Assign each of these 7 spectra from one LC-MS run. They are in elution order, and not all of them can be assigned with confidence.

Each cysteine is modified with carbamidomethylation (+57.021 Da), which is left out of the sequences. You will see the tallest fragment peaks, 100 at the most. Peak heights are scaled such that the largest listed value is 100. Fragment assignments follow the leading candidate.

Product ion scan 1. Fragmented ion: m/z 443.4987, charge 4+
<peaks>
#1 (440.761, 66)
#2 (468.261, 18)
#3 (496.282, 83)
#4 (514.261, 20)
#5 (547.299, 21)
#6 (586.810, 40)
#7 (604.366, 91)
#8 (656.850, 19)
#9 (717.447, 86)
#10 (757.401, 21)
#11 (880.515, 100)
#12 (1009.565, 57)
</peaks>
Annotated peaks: y5 (604.366); y6 (717.447); y7 (880.515); y7^2 (440.761); y8 (1009.565); y9^2 (586.810); y8-18^2 (496.282); y11-18^2 (656.850)
Plausible peptides: {"LKQAGTYEYLDKITK": "probable, 90%"}
Elemental formula: C81H131N19O25; Error: +5.3 ppm; Backbone bonds with an ion: 5 of 14

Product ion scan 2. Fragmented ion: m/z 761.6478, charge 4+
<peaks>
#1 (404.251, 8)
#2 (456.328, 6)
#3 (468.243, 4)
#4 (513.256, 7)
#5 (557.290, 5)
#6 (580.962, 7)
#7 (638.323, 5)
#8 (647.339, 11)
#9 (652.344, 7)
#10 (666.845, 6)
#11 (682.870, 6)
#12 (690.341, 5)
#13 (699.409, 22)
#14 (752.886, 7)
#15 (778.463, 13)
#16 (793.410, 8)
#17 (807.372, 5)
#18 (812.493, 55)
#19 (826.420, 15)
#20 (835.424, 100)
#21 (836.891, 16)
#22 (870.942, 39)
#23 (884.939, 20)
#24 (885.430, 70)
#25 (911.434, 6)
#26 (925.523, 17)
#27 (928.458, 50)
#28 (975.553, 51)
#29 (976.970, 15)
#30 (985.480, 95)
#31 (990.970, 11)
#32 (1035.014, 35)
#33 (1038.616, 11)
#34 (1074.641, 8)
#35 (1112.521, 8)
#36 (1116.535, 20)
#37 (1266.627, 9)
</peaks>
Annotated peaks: y4 (404.251); y12^2 (647.339); y16^2 (835.424); y16^3 (557.290); y17^2 (870.942); y17^3 (580.962); y18^2 (928.458); y19^2 (985.480); y20^2 (1035.014); y20^3 (690.341); y21^2 (1116.535); b7 (699.409); b8 (812.493); b9 (975.553); b12^2 (652.344); y12-18^2 (638.323); y16-18^2 (826.420); y19-17^2 (976.970); b14-17^2 (752.886)
Plausible peptides: {"KLASLADLYVNDAFGTAHRAHASTEGVTK": "probable, 90%"}
Elemental formula: C133H211N39O43; Error: +3.2 ppm; Backbone bonds with an ion: 9 of 28

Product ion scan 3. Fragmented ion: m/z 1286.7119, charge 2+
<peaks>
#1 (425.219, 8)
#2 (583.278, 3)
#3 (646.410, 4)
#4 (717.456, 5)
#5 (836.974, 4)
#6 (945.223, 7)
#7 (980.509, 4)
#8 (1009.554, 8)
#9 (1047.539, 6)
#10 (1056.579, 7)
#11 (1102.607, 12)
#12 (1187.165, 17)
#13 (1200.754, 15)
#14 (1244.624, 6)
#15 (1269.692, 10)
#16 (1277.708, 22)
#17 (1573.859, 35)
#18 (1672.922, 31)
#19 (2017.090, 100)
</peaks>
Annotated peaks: y6 (646.410); y7 (717.456); y11 (1200.754); y14 (1573.859); y15 (1672.922); y15^2 (836.974); y19 (2017.090); y23^2 (1187.165); precursor-18^2 (1277.708)
Plausible peptides: {"AQGLSVGSSLVEEDKLELATTLLAK": "probable, 90%"}
Elemental formula: C112H194N28O40; Error: +3.3 ppm; Backbone bonds with an ion: 7 of 24

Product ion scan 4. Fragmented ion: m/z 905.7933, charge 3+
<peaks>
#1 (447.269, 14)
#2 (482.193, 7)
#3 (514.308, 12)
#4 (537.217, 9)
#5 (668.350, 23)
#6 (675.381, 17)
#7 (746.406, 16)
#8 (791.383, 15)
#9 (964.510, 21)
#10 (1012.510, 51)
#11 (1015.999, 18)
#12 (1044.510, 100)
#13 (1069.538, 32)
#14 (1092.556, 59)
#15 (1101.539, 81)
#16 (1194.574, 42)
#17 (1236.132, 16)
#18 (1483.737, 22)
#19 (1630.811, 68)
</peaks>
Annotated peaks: y8 (746.406); y10 (964.510); y14 (1483.737); y15 (1630.811); y19^2 (1015.999); y20^2 (1044.510); y21^2 (1101.539); y22^2 (1194.574); b4 (514.308); y20-64^2 (1012.510); y21-64^2 (1069.538)
Plausible peptides: {"TIIWNGPM[+15.9949]GVFEFDKFAAGTEAVAK": "probable, 90%"}
Elemental formula: C126H187N29O36S; Error: +6.1 ppm; Backbone bonds with an ion: 8 of 24

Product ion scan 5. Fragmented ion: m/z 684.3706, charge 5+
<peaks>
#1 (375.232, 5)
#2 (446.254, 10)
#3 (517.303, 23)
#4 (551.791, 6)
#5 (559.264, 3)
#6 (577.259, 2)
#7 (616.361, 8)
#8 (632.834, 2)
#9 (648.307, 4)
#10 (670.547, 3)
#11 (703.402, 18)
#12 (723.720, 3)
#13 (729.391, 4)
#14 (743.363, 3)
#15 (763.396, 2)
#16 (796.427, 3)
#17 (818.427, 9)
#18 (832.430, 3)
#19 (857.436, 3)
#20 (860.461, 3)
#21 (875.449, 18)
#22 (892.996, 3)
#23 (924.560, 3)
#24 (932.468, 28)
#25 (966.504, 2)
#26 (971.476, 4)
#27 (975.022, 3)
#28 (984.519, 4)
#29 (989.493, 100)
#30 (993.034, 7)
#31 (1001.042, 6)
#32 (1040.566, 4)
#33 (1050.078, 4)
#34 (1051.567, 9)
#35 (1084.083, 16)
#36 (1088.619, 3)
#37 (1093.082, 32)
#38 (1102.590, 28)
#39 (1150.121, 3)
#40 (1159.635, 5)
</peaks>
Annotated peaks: y4 (446.254); y5 (517.303); y6 (616.361); y7 (703.402); y8 (818.427); y9 (875.449); y10 (932.468); y11 (989.493); y12 (1102.590); y12^2 (551.791); b6 (577.259); b7 (648.307); b9 (832.430); b20^2 (1001.042); b21^2 (1051.567); y9-18 (857.436); y11-18 (971.476); b8-18 (743.363); b22-18^2 (1093.082); b23-17^2 (1150.121)
Plausible peptides: {"FAAGTEAIANKLAELSEKGVTTIIGGGDSVAAVEK": "probable, 90%"}
Elemental formula: C149H249N39O52; Error: +3.7 ppm; Backbone bonds with an ion: 14 of 34

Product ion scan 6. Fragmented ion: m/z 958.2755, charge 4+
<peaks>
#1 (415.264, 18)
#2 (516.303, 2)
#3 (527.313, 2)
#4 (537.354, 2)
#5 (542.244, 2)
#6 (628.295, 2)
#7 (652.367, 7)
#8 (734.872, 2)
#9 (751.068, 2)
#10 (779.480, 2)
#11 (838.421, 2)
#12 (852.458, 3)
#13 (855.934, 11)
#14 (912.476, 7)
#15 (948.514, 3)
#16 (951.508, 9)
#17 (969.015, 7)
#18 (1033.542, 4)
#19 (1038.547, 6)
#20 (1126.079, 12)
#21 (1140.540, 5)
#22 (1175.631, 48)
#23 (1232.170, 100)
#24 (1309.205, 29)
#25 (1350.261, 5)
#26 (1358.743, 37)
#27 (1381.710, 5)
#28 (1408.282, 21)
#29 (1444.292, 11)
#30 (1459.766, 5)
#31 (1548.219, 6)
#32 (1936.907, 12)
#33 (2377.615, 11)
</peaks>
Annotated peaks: y5 (516.303); b9 (838.421); b10 (951.508); b11 (1038.547); b16 (1381.710); b17^2 (734.872); b19^2 (855.934); b20^2 (912.476); b21^2 (969.015); b22^2 (1033.542); b24^2 (1126.079); b24^3 (751.068); b25^2 (1175.631); b26^2 (1232.170); b28^2 (1309.205); b29^2 (1358.743); b30^2 (1408.282)
Plausible peptides: {"VGVAGVMSHISTGGGASLELLEGKVLPGVVALDEATPVTV": "probable, 90%"}
Elemental formula: C169H285N43O55S; Error: +4.7 ppm; Backbone bonds with an ion: 16 of 39

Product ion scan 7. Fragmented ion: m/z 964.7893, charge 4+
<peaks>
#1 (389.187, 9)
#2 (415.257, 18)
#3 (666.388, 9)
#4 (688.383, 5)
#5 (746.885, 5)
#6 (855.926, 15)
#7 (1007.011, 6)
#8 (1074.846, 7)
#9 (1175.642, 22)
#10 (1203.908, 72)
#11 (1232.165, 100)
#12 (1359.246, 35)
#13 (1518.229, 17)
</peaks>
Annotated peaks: y4 (415.257); y28^2 (1359.246); b19^2 (855.926); b25^2 (1175.642); b26^2 (1232.165)
Plausible peptides: {"VGVAGVMSHISTGGGASLELLEGKVLPGVIALDEAIPVTV": "uncertain, 60%", "other": "uncertain, 40%"}

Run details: Species sampled: Arabidopsis thaliana. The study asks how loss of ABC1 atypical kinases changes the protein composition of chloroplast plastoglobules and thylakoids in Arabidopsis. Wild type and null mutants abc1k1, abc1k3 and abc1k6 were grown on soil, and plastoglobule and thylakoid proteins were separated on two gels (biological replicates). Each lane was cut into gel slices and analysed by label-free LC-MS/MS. Experimental condition: strain: Col-0; time: 2.5 weeks growth; medium: soil, 16 hour photoperiod. Digestion protease: trypsin. Instrument | Q Exactive.